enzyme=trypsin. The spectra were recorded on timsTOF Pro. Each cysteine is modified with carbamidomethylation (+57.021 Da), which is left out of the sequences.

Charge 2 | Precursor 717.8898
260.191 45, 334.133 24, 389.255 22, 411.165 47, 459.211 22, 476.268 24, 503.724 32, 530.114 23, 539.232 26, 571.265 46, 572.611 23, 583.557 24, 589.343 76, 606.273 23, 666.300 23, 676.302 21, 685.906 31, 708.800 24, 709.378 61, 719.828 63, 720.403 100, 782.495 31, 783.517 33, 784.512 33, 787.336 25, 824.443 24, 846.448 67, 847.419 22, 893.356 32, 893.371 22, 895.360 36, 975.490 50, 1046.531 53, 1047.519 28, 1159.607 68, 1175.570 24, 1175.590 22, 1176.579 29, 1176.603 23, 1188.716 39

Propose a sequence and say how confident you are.
KFLAEQEITDLK (prob. 0.99)

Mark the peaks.
389.26: b3
476.27: y4
589.34: b5
709.38: prec-NH3++
846.45: b7
975.49: y8
1046.53: y9
1159.61: y10
1175.59: b10
1176.60: b10 13C